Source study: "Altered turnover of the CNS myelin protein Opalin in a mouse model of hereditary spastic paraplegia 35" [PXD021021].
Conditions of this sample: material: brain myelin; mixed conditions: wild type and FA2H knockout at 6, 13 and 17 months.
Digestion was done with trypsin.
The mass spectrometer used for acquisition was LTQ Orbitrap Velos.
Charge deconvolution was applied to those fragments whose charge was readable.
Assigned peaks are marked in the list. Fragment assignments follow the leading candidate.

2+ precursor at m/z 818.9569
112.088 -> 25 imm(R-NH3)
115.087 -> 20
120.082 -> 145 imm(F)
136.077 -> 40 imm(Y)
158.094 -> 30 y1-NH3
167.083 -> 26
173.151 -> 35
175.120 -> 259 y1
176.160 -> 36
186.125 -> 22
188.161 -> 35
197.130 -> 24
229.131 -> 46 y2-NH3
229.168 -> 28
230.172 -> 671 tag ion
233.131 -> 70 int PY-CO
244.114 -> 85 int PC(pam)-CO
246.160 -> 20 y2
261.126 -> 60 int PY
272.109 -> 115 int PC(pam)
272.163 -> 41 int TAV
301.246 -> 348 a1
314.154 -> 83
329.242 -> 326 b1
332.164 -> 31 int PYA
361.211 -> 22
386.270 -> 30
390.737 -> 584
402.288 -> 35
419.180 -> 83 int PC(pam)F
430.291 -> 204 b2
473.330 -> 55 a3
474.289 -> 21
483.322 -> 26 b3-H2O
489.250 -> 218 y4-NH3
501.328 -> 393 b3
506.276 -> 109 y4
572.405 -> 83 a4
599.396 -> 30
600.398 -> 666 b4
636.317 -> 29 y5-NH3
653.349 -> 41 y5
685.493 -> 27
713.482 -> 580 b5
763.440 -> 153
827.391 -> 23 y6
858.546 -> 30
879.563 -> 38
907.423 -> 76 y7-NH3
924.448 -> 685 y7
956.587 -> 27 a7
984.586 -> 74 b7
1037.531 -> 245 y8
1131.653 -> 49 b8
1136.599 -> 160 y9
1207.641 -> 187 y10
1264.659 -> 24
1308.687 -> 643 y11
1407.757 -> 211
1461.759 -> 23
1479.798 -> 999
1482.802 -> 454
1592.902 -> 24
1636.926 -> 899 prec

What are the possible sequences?
(tmt)-VTAVIPC(pam)FPYAR (confident)

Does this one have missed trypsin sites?
Zero.